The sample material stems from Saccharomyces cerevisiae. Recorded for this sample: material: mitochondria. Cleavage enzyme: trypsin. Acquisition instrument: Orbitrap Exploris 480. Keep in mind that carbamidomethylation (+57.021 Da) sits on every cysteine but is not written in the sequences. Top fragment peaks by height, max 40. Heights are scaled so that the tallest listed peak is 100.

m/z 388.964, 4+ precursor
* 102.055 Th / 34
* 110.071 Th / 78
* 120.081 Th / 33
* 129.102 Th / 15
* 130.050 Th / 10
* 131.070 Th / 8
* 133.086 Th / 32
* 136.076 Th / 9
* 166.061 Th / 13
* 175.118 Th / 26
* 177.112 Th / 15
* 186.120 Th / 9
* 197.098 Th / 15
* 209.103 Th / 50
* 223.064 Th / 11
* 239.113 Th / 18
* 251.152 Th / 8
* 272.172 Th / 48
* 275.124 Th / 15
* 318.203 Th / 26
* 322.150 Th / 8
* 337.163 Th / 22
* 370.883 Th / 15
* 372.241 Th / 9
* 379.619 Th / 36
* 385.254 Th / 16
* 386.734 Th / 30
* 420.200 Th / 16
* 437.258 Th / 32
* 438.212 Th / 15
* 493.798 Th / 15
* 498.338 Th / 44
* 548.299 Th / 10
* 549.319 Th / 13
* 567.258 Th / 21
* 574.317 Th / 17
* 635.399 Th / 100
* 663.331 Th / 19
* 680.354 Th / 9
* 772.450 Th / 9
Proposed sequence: AHQTELTHHLLPR
Assignment confidence: very high, 99%
Not ruled out: none
Elemental formula: C68H109N23O19
Explained intensity: 69%
Cleavages seen: 11 of 12
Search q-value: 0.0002
Protein: Cytochrome b-c1 complex subunit 7, mitochondrial (QCR7, P00128)
Taxon: Saccharomyces cerevisiae
Neutral mass: 1551.827 Da
Ions assigned:
635.399 y(5)
110.071 H immonium
209.103 b(2)
272.172 y(2)
498.338 y(4)
102.055 E immonium
437.258 y(7)++
386.734 y(6)++
175.118 y(1)
318.203 y(5)++
337.163 b(3)
567.258 b(5)
239.113 int. TH
420.200 b(4)-H2O
385.254 y(3)
493.798 y(8)++
275.124 b(5)-H2O++
438.212 b(4)
549.319 y(9)-H2O++
772.450 y(6)
251.152 int. HL